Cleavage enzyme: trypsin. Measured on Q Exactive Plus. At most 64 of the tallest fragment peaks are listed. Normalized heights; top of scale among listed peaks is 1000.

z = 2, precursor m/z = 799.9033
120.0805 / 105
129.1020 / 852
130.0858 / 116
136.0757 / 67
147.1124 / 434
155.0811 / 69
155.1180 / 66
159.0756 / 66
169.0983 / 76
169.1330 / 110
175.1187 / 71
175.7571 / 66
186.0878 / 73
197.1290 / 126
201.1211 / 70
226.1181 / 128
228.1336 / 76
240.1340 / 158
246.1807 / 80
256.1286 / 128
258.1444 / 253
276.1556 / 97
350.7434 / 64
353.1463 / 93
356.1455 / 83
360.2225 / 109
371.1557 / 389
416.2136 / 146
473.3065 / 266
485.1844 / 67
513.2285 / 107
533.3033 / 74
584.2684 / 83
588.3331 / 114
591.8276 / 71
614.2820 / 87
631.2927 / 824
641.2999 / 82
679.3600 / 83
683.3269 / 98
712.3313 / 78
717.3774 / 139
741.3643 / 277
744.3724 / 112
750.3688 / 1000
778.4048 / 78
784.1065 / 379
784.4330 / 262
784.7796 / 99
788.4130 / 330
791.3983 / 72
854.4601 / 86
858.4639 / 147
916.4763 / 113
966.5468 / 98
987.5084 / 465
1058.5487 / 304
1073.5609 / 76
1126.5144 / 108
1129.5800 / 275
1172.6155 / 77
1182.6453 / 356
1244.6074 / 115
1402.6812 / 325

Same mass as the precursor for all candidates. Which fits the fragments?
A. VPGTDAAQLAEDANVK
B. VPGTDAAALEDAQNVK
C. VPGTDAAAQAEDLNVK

C
Number of matched b and y ions: 10 for A, 12 for B and 16 for C.

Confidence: 0.99
Ion assignments: y1 = 147.11; y2 = 246.18; y3 = 360.22; y4 = 473.31; y5 = 588.33; y6 = 717.38; y7 = 788.41; y8 = 916.48; y9 = 987.51; y10 = 1058.55; y11 = 1129.58; y12 = 1244.61; y14 = 1402.68; y15++ = 750.37; b2 = 197.13; b8 = 683.33; y1-H2O = 129.10; y1-NH3 = 130.09; y15-H2O++ = 741.36; a2 = 169.13; prec-NH3++ = 791.40; internal PG = 155.08; internal GT = 159.08; internal LN = 228.13; internal PGT = 256.13; internal PGTD = 371.16; internal PGTDAA = 513.23